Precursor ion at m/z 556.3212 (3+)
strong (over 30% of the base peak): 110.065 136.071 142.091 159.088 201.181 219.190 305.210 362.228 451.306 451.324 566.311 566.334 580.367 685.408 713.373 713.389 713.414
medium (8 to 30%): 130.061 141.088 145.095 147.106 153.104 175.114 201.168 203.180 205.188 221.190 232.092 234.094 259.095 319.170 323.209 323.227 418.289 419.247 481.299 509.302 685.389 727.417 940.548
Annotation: 451.324 = y1; 580.367 = y2; 727.417 = y3; 362.228 = b1; 509.302 = b2; 566.334 = b3; 713.389 = b4; 419.247 = y4-H2O²⁺; 481.299 = a2; 305.210 = tag ion
ID: [+304.2054]-GFGFVQFEK[+304.2054] - high, 99%
PTMs: an iTRAQ 8-plex tag on the N-terminus and an iTRAQ 8-plex tag on K9 | Calculated mass: 1665.9340 Da | Error: +4.7 ppm | Explained intensity: 29% | Backbone bonds with an ion: 7 of 8 | Neutral mass: 1665.942 Da | Order not shown by the fragments: V5-Q6

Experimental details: Species of origin: Arachis hypogaea. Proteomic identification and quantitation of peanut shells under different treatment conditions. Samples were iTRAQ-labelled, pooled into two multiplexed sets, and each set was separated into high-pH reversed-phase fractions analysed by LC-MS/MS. Experimental condition: run type: fraction series; material: shell; extract: high-pH reversed-phase peptide fraction; itraq channels: mixed treatment conditions. Protease used: trypsin. Tandem mass spectra were obtained on TripleTOF 5600.